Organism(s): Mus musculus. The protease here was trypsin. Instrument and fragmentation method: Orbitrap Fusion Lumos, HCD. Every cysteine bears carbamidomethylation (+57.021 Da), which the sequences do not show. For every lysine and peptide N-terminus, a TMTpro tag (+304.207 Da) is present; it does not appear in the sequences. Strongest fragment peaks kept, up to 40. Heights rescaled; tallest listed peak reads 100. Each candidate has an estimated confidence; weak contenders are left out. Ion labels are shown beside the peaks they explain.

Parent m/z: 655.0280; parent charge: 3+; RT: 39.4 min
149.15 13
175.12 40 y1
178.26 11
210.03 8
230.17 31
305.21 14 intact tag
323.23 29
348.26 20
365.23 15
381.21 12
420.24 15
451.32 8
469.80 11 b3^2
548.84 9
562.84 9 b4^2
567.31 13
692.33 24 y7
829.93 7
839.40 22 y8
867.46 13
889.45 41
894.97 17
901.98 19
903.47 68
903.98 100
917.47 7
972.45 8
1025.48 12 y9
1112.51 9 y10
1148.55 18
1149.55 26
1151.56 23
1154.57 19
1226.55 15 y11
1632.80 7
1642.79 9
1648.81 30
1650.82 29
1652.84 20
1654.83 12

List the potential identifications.
KNSWFGTSGSQR (99%)

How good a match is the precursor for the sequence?
Calculation gives m/z 655.0262, hence an error of +2.7 ppm.

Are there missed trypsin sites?
Cleavage was missed after K1, for a total of 1.

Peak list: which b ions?
b3 and b4.

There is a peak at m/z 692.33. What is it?
m/z 692.33 corresponds to y7, i.e. the last 7 residues (GTSGSQR), charge 1+.